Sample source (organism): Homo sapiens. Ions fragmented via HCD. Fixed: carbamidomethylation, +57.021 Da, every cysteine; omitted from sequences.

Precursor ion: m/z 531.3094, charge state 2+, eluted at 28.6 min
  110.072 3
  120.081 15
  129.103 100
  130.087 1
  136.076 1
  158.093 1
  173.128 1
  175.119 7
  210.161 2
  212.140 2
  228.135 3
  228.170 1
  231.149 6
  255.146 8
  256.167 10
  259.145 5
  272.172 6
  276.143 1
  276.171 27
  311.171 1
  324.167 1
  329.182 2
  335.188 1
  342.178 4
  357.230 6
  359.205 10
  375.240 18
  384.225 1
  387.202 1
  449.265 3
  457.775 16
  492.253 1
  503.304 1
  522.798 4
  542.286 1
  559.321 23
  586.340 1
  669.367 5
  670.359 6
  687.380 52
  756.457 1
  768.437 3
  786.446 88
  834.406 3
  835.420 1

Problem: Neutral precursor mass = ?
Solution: 1060.604 Da, obtained as 2 × (m/z − 1.00728).

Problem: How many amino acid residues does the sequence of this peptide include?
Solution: 9 amino acid residues.

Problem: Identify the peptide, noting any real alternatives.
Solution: FKVQTVSPR
Certainty: 99%

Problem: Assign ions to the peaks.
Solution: 786.446 [y(7)], 687.380 [y(6)], 276.171 [b(2)], 559.321 [y(5)], 375.240 [b(3)], 457.775 [y(8) 2+], 120.081 [immonium F], 359.205 [y(3)], 255.146 [y(2)-NH3], 175.119 [y(1)], 357.230 [b(3)-H2O], 272.172 [y(2)], 670.359 [y(6)-NH3], 259.145 [b(2)-NH3], 669.367 [y(6)-H2O], 522.798 [precursor-NH3 2+], 342.178 [y(3)-NH3], 449.265 [y(8)-NH3 2+], 228.135 [internal VQ], 768.437 [y(7)-H2O], 329.182 [internal VQT], 335.188 [y(6)-H2O 2+], 503.304 [b(4)], 158.093 [y(1)-NH3], 311.171 [internal VQT-H2O], 228.170 [internal KV], 586.340 [b(5)-H2O]

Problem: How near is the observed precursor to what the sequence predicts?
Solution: Calculated m/z: 531.3087; error: +1.2 ppm.

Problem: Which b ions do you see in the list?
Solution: b2, b3 and b4.